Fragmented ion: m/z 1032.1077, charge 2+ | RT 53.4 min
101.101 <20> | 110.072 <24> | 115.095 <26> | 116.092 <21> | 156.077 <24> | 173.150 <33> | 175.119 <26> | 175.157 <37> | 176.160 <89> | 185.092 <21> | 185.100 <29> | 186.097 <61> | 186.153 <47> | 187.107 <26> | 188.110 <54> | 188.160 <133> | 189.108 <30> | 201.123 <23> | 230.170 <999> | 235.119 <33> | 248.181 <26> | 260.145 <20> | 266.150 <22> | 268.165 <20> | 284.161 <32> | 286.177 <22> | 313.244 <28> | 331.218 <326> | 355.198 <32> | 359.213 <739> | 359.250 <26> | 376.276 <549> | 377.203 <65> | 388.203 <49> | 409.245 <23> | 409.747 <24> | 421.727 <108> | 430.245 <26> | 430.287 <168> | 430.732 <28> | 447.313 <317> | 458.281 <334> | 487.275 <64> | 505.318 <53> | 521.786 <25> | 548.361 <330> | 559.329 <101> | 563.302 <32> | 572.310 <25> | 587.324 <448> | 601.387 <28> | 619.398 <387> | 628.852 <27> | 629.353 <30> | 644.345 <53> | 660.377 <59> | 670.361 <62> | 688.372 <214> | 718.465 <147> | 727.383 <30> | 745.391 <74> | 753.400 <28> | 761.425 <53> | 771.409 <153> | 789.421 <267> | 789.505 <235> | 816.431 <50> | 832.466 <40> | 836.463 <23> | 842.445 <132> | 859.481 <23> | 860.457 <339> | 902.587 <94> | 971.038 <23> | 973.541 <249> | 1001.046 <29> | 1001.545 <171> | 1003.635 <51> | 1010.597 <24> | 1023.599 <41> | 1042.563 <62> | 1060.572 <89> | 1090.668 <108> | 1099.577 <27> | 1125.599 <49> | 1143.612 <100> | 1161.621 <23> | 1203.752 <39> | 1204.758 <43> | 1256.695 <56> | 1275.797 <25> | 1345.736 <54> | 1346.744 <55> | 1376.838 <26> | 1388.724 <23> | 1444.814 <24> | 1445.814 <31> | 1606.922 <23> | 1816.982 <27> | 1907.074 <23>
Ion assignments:
m/z 376.276: y1
m/z 447.313: y2
m/z 548.361: y3
m/z 619.398: y4
m/z 718.465: y5
m/z 789.505: y6
m/z 902.587: y7
m/z 1003.635: y8
m/z 1090.668: y9
m/z 1203.752: y10
m/z 359.213: b1
m/z 458.281: b2
m/z 587.324: b3
m/z 688.372: b4
m/z 789.421: b5
m/z 860.457: b6
m/z 973.541: b7
m/z 1060.572: b8
m/z 1161.621: b9
m/z 1345.736: b11
m/z 1444.814: b12
m/z 359.250: y1-NH3
m/z 601.387: y4-H2O
m/z 670.361: b4-H2O
m/z 771.409: b5-H2O
m/z 842.445: b6-H2O
m/z 1042.563: b8-H2O
m/z 1143.612: b9-H2O
m/z 1256.695: b10-H2O
m/z 331.218: a1
m/z 430.287: a2
m/z 559.329: a3
m/z 660.377: a4
m/z 761.425: a5
m/z 832.466: a6
m/z 1023.599: p-NH3++
m/z 201.123: internal LS
m/z 268.165: internal TAL-H2O
m/z 286.177: internal TAL
m/z 230.170: intact tag
m/z 1204.758: y10 13C
m/z 1346.744: b11 13C
m/z 1445.814: b12 13C
Interpretation: [TMT6plex]-EVETTALSTIAVATAK[TMT6plex] - 99%
PTMs: a TMT 6/10/11-plex tag on the N-terminus and a TMT 6/10/11-plex tag on K16; Precursor error: +3.9 ppm; Share of listed intensity explained: 77%; Bonds covered: 15 of 15; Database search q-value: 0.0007; Protein match: Titin (Ttn, A2ASS6); Position in protein: 651-666; Observed mass: 2062.201 Da; Order taken from the database: none

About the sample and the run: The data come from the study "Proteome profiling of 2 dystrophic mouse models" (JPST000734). Species sampled: Mus musculus. Recorded for this sample: strain: C57BL/6 background; material: tibialis anterior muscle; health: mixed: healthy and Duchenne muscular dystrophy models; time: 80 weeks of age; multiplexed genotypes: wild type, mdx, mdx52 (3 mice each); fraction: IEF fraction 47. Digestion of the proteins employed trypsin. Which instrument and fragmentation? Q Exactive and HCD.